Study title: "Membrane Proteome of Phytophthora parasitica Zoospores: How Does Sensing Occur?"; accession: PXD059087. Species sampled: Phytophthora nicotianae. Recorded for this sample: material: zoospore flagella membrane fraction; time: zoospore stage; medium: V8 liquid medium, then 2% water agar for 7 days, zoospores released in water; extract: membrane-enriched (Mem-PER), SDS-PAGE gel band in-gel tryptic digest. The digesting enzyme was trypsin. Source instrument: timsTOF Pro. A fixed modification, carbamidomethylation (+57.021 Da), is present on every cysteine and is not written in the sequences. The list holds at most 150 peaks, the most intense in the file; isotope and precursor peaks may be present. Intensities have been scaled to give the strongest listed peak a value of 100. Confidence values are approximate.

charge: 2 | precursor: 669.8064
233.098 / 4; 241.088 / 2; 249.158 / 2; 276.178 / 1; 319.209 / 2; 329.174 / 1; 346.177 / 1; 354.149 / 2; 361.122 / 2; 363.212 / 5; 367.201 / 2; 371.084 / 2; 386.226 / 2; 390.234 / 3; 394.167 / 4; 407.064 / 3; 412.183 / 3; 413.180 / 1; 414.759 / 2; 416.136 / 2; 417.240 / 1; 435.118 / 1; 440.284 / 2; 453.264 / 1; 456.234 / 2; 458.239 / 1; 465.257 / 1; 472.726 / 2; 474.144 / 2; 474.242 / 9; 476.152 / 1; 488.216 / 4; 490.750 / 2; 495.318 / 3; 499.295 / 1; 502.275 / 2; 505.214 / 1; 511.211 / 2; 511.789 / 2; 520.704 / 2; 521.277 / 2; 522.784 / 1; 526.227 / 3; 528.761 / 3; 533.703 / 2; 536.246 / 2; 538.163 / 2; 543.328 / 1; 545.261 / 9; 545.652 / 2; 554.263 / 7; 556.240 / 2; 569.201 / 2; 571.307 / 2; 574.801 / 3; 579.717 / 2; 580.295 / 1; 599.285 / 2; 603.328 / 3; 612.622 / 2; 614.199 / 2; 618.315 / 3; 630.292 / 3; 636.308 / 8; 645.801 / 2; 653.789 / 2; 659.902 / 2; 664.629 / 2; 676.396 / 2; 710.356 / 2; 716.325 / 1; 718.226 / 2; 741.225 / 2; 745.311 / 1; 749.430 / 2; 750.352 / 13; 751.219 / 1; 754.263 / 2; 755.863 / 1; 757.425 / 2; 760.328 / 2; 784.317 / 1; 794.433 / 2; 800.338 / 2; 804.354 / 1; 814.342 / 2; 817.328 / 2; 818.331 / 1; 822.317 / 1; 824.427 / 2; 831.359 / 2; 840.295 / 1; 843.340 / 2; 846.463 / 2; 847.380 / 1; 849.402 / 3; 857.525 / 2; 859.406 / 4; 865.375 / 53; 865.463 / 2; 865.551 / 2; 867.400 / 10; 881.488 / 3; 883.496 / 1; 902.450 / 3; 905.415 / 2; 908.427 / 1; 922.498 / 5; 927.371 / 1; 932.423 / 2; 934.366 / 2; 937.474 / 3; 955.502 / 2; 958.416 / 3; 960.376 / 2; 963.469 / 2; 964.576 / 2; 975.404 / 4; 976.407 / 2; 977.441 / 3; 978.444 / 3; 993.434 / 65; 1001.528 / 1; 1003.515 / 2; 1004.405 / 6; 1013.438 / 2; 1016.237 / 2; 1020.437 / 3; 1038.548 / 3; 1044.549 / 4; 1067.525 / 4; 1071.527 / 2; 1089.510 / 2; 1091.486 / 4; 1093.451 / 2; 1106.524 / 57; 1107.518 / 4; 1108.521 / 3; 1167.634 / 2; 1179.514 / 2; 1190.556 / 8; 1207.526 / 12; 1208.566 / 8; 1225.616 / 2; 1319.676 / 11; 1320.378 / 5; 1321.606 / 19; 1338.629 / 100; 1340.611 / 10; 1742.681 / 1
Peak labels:
390.234: y4
521.277: y5 +M
636.308: y6 +D
750.352: y7 +N
865.375: y8 +D
993.434: y9 +Q
1106.524: y10 +L
233.098: b2 +MT
346.177: b3 +L
474.242: b4 +Q
1020.437: b9
847.380: y8-H2O
488.216: y9-H2O^2
1089.510: y10-NH3
545.261: y10-NH3^2
1190.556: y11-NH3
456.234: b4-H2O
800.338: b7-H2O
361.122: int(NDM)
476.152: int(DNDM)
1107.518: y10 M+1
1108.521: y10 M+2
Call: MTLQDNDMAATK (prob. 99%)
Chemical formula: C53H91N15O21S2
Share of listed intensity explained: 37%
Neutral mass: 1337.598 Da
Residues whose order the peaks leave open: M1-T2, A10-K12